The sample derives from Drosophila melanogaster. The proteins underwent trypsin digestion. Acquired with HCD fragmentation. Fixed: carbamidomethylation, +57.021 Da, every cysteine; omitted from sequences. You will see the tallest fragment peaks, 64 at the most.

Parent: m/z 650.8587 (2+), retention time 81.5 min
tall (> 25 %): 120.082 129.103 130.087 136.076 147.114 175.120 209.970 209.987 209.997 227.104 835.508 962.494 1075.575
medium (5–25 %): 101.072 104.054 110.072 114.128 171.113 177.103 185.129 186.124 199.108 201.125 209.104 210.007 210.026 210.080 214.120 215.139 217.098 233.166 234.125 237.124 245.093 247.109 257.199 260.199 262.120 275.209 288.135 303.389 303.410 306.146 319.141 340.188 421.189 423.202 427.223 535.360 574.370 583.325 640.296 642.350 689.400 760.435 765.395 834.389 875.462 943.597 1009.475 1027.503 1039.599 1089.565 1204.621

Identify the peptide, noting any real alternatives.
#1 FNGFGKDFIKK	very strong

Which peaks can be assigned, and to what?
120.082 = Imm-F; 129.103 = y1-H2O; 130.087 = y1-NH3; 147.114 = y1; 234.125 = a2; 245.093 = b2-NH3; 257.199 = y2-H2O; 262.120 = b2; 275.209 = y2; 319.141 = b3; 535.360 = y4; 642.350 = p-NH3++; 835.508 = y7; 1009.475 = b9-NH3; 1039.599 = y9

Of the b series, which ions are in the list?
b2 and b3.